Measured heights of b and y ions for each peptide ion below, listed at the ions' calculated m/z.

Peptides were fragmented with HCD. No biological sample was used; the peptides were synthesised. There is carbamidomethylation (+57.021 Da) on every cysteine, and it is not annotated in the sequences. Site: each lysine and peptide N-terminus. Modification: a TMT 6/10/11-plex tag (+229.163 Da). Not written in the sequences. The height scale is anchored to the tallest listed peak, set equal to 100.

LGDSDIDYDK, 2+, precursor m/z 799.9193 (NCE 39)
343.2543 29 "b(1)"
376.2757 100 "y(1)"
400.2757 10 "b(2)"
491.3027 12 "y(2)"
515.3027 50 "b(3)"
602.3347 5 "b(4)"
654.3660 30 "y(3)"
717.3616 38 "b(5)"
769.3929 9 "y(4)"
830.4457 4 "b(6)"
882.4770 10 "y(5)"
945.4727 23 "b(7)"
997.5040 2 "y(6)"
1084.5360 7 "y(7)"
1108.5360 3 "b(8)"
1199.5630 1 "y(8)"
1223.5630 9 "b(9)"
1256.5844 4 "y(9)"

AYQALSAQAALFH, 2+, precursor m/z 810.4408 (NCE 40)
156.0768 100 "y(1)"
301.2073 15 "b(1)"
303.1452 24 "y(2)"
416.2292 2 "y(3)"
464.2707 12 "b(2)"
487.2664 1 "y(4)"
558.3035 1 "y(5)"
592.3292 23 "b(3)"
663.3663 34 "b(4)"
776.4504 19 "b(5)"
863.4824 12 "b(6)"
934.5195 7 "b(7)"
1062.5781 7 "b(8)"
1133.6152 6 "b(9)"
1204.6523 3 "b(10)"

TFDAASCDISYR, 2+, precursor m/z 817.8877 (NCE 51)
175.1190 59 "y(1)"
331.2179 30 "b(1)"
338.1823 10 "y(2)"
425.2143 7 "y(3)"
478.2863 10 "b(2)"
538.2984 19 "y(4)"
593.3132 100 "b(3)"
653.3253 1 "y(5)"
664.3503 35 "b(4)"
735.3875 11 "b(5)"
822.4195 2 "b(6)"
1097.4771 1 "b(8)"

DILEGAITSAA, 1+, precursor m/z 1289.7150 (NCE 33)
345.1971 45 "b(1)"
458.2812 46 "b(2)"
571.3653 44 "b(3)"
700.4079 52 "b(4)"
757.4293 56 "b(5)"
828.4664 100 "b(6)"
941.5505 44 "b(7)"
1042.5981 17 "b(8)"
1129.6302 7 "b(9)"
1200.6674 4 "b(10)"

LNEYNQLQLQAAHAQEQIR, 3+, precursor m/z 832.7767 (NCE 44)
175.1190 22 "y(1)"
288.2030 4 "y(2)"
343.2543 29 "b(1)"
416.2616 10 "y(3)"
441.2330 3 "y(7) 2+"
457.2972 34 "b(2)"
545.3042 4 "y(4)"
586.3398 100 "b(3)"
673.3628 9 "y(5)"
744.3999 22 "y(6)"
749.4031 41 "b(4)"
863.4460 40 "b(5)"
881.4588 15 "y(7)"
952.4959 9 "y(8)"
991.5046 33 "b(6)"
1023.5330 9 "y(9)"
1104.5887 7 "b(7)"
1151.5916 6 "y(10)"
1232.6472 4 "b(8)"
1264.6757 6 "y(11)"
1392.7343 2 "y(12)"

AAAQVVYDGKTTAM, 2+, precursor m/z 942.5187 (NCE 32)
301.2073 51 "b(1)"
372.2444 50 "b(2)"
443.2816 70 "b(3)"
571.3401 76 "b(4)"
670.4086 71 "b(5)"
731.4269 51 "b(10) 2+"
769.4769 55 "b(6)"
781.9507 35 "b(11) 2+"
832.4746 30 "b(12) 2+"
837.4702 100 "y(6)"
867.9932 59 "b(13) 2+"
932.5403 19 "b(7)"
952.4971 19 "y(7)"
1047.5673 60 "b(8)"
1115.5604 32 "y(8)"
1214.6288 32 "y(9)"
1313.6973 20 "y(10)"